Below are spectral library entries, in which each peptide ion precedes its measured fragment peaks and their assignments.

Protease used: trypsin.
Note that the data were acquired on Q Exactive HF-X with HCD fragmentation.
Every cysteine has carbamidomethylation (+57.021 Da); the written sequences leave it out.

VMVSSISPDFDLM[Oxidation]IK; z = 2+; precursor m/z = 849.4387
104.054; 5 "imm M"
120.083; 11 "imm F"
129.104; 6 "y1-H2O"
136.078; 12
147.115; 9 "y1"
155.120; 20
159.078; 5
159.094; 6
175.121; 15
183.115; 5
187.110; 10
187.147; 15
201.126; 10
203.124; 58 "a2"
215.142; 20
228.138; 17
229.119; 5
230.081; 8
231.119; 100 "b2"
243.137; 13
256.133; 14
270.150; 8 "internal SSI-H2O"
288.123; 6
288.159; 5 "internal SSI"
300.141; 5 "internal MVS-H2O"
318.153; 10 "internal MVS"
330.190; 21 "b3"
343.166; 89
357.181; 6
359.160; 13
369.167; 5
369.218; 9
375.197; 5
387.175; 14
387.230; 5 "internal VSSI"
399.212; 8 "b4-H2O"
405.185; 5 "internal MVSS"
405.233; 5
407.238; 11 "y3"
411.226; 7
413.230; 5
417.223; 9 "b4"
428.256; 14
440.224; 5 "y7-H2O 2+"
456.251; 11
458.232; 9
468.231; 10
473.279; 36
475.189; 5 "internal PDFD"
478.270; 8
486.241; 14 "b5-H2O"
490.229; 7
497.755; 5 "y8 2+"
500.260; 15
504.254; 6 "b5"
518.272; 7
520.325; 12 "y4"
541.274; 6 "y9 2+"
572.353; 6
599.330; 7 "b6-H2O"
634.037; 7
635.337; 11
636.327; 5
644.291; 5
659.383; 11
757.378; 7
772.464; 5
782.423; 10 "y6"
823.389; 30
824.394; 31
829.490; 27
843.451; 6
897.449; 5 "y7"
922.459; 8
930.506; 21 "y8-CH4SO"
942.574; 11
955.536; 9
979.484; 17
980.484; 22
994.504; 58 "y8"
1017.538; 29 "y9-CH4SO"
1055.646; 5
1081.538; 69 "y9"
1093.525; 15
1094.529; 30
1130.627; 7 "y10-CH4SO"
1170.687; 6
1194.627; 18 "y10"
1217.648; 5
1223.580; 5
1224.569; 6
1240.584; 14
1241.589; 45
1281.655; 14 "y11"
1304.691; 12 "y12-CH4SO"
1354.670; 5
1368.690; 25 "y12"
1467.767; 10 "y13"
1468.729; 6
1469.703; 8
Match probability: 99%

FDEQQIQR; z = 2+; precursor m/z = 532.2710
101.073; 7 "imm Q"
102.057; 5 "imm E"
103.056; 4
120.083; 100 "imm F"
129.068; 7
129.104; 11
130.088; 4
136.077; 2
143.047; 3
145.063; 5
145.099; 3
147.079; 3
147.115; 8
171.042; 3
173.058; 8
173.095; 3
175.121; 25 "y1"
185.058; 18
191.121; 5
195.090; 4
198.091; 3
199.074; 3
201.090; 6
213.054; 7
213.163; 3
216.137; 6
217.102; 16
221.107; 3
228.066; 3
229.122; 2
230.080; 3
231.065; 16
234.148; 41
235.111; 27 "a2"
240.101; 8 "internal EQ-H2O"
242.081; 5
243.138; 4
244.096; 5
245.078; 7 "internal DE"
249.101; 6
253.048; 3
258.112; 5 "internal EQ"
260.091; 3
263.106; 34 "b2"
270.076; 10
286.155; 5 "y2-NH3"
288.087; 10
294.159; 4
295.108; 8
296.091; 3
300.159; 5
300.930; 7
303.181; 25 "y2"
313.118; 23
327.692; 3
331.131; 7
341.114; 9
342.207; 3
345.182; 20
355.129; 3 "internal DEQ-H2O"
357.181; 4
359.124; 5
363.192; 25
368.160; 6
373.139; 8 "internal DEQ"
392.149; 8 "b3"
416.267; 23 "y3"
419.115; 3
440.269; 7
470.159; 5
476.278; 28
488.169; 5
514.281; 3
520.210; 3 "b4"
527.301; 6 "y4-NH3"
544.327; 32 "y4"
575.348; 30
587.235; 4
648.272; 3 "b5"
650.308; 3
654.376; 3
655.363; 8 "y5-NH3"
669.374; 3
671.416; 3
672.391; 28 "y5"
686.379; 7
704.392; 31
766.392; 3
775.433; 18
783.426; 6 "y6-H2O"
784.408; 6 "y6-NH3"
801.433; 38 "y6"
812.407; 3
816.445; 3
832.452; 19
836.390; 4
899.435; 4 "y7-NH3"
916.459; 35 "y7"
926.446; 3
957.460; 3
Match probability: 99%

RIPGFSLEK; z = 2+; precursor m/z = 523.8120
101.073; 7
102.057; 31 "imm E"
104.055; 15
110.073; 10
115.089; 6
120.083; 48 "imm F"
129.104; 100 "y1-H2O"
130.088; 60 "y1-NH3"
136.078; 35
147.115; 93 "y1"
157.111; 8
157.136; 60
169.136; 6
171.116; 6
171.151; 7
173.131; 20
175.121; 11
181.099; 7
183.115; 5
183.152; 8
185.131; 16
185.167; 14
187.075; 5
187.147; 7
197.132; 6
199.183; 70
200.142; 7
201.126; 12
211.148; 5
213.163; 8
215.142; 7
218.153; 9
225.175; 6
227.179; 39
228.137; 5
233.168; 8
235.113; 5
240.137; 20
242.201; 10 "a2"
243.135; 6
248.164; 7
249.163; 5
258.148; 55 "y2-H2O"
270.196; 18 "b2"
276.159; 37 "y2"
298.145; 7
310.145; 6
320.687; 9 "b6-H2O 2+"
329.693; 6 "b6 2+"
373.180; 11
377.208; 7
387.193; 5
389.250; 7
397.214; 10
424.277; 6 "b4"
456.253; 9
472.247; 6
474.264; 30
476.278; 9 "y4"
514.804; 20 "precursor-H2O 2+"
543.351; 6 "a5"
571.342; 20 "b5"
572.337; 5
584.321; 5
591.328; 5
603.319; 22
620.332; 13
621.336; 14
622.332; 10
630.386; 7
637.325; 8
640.367; 21 "b6-H2O"
641.357; 6
658.377; 55 "b6"
691.859; 8
692.363; 28
706.354; 8
716.403; 6
719.403; 13
720.402; 25
721.393; 9
743.466; 42 "a7"
746.391; 7
771.462; 52 "b7"
777.421; 21 "y7"
785.457; 7
818.473; 19
819.475; 53
821.372; 8
849.456; 5
872.510; 26 "a8"
881.461; 5
882.470; 8
900.506; 57 "b8"
902.493; 6
909.459; 12
910.459; 17
918.518; 10
931.529; 6
932.544; 11
Match probability: 99%

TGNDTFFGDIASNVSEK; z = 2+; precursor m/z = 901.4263
101.073; 14
104.055; 16
120.083; 26 "imm F"
129.104; 18 "y1-H2O"
130.088; 15 "y1-NH3"
136.077; 11
147.115; 34 "y1"
159.079; 14 "b2"
173.131; 18
199.183; 58
201.090; 21
201.126; 22
204.137; 23
227.179; 26
228.137; 27
240.101; 12
242.153; 15
249.126; 9
251.125; 37
258.112; 12
260.200; 11
262.122; 10
270.148; 51
273.123; 17 "b3"
275.175; 15
279.120; 14
288.160; 16
319.166; 9
329.150; 15
329.188; 9
341.224; 9
342.207; 28
346.214; 14
355.239; 10
363.192; 44 "y3"
370.138; 10 "b4-H2O"
373.247; 10
383.235; 17
388.151; 43 "b4"
394.147; 21
407.271; 13
416.222; 10
433.210; 27
454.162; 15
462.265; 14 "y4"
471.189; 19 "b5-H2O"
472.178; 11 "b5-NH3"
489.199; 22 "b5"
508.322; 13
546.296; 47
573.245; 14
576.309; 13 "y5"
579.357; 13
591.242; 8
596.324; 14
601.233; 17
608.258; 10
618.257; 18 "b6-H2O"
619.248; 12 "b6-NH3"
636.269; 14 "b6"
645.366; 23
663.343; 35 "y6"
692.370; 9
711.337; 14
734.381; 43 "y7"
758.457; 20
765.323; 9 "b7-H2O"
795.435; 9
840.380; 29
847.465; 24 "y8"
892.426; 9 "precursor-H2O 2+"
909.479; 9
949.477; 9
953.469; 62
962.492; 21 "y9"
966.502; 65
968.491; 16
1019.513; 100 "y10"
1052.540; 39
1067.525; 9
1079.587; 20
1081.553; 12
1115.604; 19
1123.576; 37
1166.584; 94 "y11"
1186.645; 17
1194.633; 15
1195.621; 10
1216.651; 15
1238.622; 12
1252.625; 28
1273.679; 39
1293.698; 18
1313.656; 45 "y12"
1323.664; 12
1384.708; 13
1401.738; 14
1410.695; 10
1414.701; 17 "y13"
1525.708; 10
Match probability: 99%